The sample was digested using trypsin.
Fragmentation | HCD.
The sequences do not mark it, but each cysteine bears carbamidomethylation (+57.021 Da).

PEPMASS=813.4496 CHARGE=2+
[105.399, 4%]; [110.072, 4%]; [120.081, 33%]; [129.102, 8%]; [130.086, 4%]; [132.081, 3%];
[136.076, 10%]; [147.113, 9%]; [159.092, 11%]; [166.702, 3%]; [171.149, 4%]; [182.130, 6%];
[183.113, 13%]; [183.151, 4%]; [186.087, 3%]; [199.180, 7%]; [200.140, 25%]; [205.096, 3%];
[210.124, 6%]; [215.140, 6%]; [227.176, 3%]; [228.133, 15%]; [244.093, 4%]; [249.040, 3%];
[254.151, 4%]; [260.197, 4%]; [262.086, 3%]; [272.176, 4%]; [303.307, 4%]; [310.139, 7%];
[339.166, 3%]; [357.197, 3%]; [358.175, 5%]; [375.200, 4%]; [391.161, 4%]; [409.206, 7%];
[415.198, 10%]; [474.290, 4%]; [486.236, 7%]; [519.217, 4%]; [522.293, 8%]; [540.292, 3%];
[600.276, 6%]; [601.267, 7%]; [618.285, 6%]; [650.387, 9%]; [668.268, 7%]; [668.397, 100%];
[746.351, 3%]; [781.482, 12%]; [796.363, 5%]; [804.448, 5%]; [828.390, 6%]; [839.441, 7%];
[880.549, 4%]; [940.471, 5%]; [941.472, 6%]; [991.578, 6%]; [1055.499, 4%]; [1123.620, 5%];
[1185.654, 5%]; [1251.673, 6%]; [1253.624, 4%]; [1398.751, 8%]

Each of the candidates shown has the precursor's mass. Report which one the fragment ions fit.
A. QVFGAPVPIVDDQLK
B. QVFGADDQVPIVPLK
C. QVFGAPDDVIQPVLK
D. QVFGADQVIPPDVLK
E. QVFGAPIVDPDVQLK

Answer: D

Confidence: almost certain
Fragment annotation:
668.397,y6
120.081,immonium F
200.140,a2
228.133,b2
781.482,y7
415.198,b4-NH3
650.387,y6-H2O
147.113,y1
1398.751,y13
522.293,int(PPDVL)
129.102,y1-H2O
310.139,int(PPD)
409.206,int(PPDV)
486.236,b5-NH3
601.267,b6-NH3
600.276,b6-H2O
828.390,b8-NH3
210.124,b2-H2O
941.472,b9-NH3
618.285,b6
1251.673,y12
991.578,y9-NH3
804.448,p-H2O²⁺
1123.620,y10
940.471,b9-H2O
358.175,b3-NH3
244.093,int(DQ)
260.197,y2
375.200,b3
880.549,y8
130.086,y1-NH3
391.161,int(FGAD)
474.290,y4
746.351,b7
205.096,int(FG)
357.197,b3-H2O